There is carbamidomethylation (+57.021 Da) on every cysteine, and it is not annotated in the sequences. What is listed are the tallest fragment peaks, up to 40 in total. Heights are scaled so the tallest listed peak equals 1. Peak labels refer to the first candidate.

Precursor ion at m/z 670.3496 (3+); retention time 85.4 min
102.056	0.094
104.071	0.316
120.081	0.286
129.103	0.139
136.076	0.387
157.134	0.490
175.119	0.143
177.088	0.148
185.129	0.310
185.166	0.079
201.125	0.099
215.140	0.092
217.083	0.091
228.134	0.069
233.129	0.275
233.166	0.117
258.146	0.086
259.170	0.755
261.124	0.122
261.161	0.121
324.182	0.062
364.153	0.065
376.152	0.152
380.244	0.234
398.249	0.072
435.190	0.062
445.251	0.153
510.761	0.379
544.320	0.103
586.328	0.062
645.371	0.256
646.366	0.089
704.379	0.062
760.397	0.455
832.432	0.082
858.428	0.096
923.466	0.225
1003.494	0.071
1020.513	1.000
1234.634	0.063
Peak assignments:
mz,ion
1020.513,y9
157.134,a2
760.397,y7
136.076,imm(Y)
510.761,y9²⁺
185.129,b2
120.081,imm(F)
233.129,internal PY-CO
645.371,y6
923.466,y8
445.251,y4
376.152,internal PYD
175.119,y1
261.124,internal PY
544.320,y5
201.125,internal LS
858.428,b9-H2O
102.056,imm(E)
215.140,internal TL
217.083,internal SE
258.146,internal GVT
1003.494,y9-NH3
228.134,internal AGV
364.153,internal SEF
1234.634,y11
435.190,internal SEFA
ID: ALSEFAGVTLPYDTVNGVR, confident
Mods: none; Elemental formula: C90H141N23O29; Theoretical neutral mass: 2008.0266 Da; Mass error: +0.2 ppm; Share of listed intensity explained: 71%; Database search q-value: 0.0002; Protein: NADH dehydrogenase [ubiquinone] iron-sulfur protein 1, mitochondrial (AXG93_2423s1290, A0A176VNQ2); Precursor neutral mass: 2008.027 Da; Residues whose order the peaks leave open: A1-L2, S3-V8, T9-L10, N16-V18

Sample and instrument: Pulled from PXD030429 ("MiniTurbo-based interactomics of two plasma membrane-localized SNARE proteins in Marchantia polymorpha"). Organism of origin: Marchantia polymorpha. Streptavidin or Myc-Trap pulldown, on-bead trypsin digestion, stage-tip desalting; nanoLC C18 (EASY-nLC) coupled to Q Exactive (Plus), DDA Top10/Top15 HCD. Proteins were digested with trypsin. The spectra come from Q Exactive, and fragmentation was by HCD.